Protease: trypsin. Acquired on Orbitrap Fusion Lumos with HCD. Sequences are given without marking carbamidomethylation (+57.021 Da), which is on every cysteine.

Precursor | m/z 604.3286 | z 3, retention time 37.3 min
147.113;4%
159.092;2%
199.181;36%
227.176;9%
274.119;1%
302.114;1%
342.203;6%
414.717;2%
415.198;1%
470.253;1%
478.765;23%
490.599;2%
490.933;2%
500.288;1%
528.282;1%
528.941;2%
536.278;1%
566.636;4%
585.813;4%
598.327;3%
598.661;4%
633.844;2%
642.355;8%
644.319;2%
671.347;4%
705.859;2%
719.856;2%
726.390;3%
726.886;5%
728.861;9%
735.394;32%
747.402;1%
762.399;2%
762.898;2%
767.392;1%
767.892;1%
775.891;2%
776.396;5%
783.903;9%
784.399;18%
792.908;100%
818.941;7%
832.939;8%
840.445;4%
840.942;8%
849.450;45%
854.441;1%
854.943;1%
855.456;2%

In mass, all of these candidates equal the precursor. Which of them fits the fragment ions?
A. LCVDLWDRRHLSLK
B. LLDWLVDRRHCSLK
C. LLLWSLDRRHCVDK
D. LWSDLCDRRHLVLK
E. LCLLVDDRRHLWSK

Best fit: B
In terms of matched b and y ions, the counts are 5 for A, 15 for B, 5 for C, 4 for D and 5 for E.

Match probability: 0.99
Fragment ions:
y1 147.113
imm W 159.092
a2 199.181
b2 227.176
internal DW-CO 274.119
internal DW 302.114
b3 342.203
internal LDW 415.198
y7-NH3++ 470.253
y7++ 478.765
y11+++ 490.599
y11+++ iso1 490.933
a4 500.288
b4 528.282
y12+++ 528.941
y8++ 536.278
y13+++ 566.636
y9++ 585.813
prec-H2O+++ 598.327
prec-NH3+++ 598.661
y10-NH3++ 633.844
y10++ 642.355
y5 644.319
y11-H2O++ 726.390
y11-NH3++ 726.886
y11++ 735.394
b12-H2O++ 767.392
b12-NH3++ 767.892
b12++ 776.396
y12-H2O++ 783.903
y12-NH3++ 784.399
y12++ 792.908
b13++ 832.939
y13-H2O++ 840.445
y13-NH3++ 840.942
y13++ 849.450
b7 855.456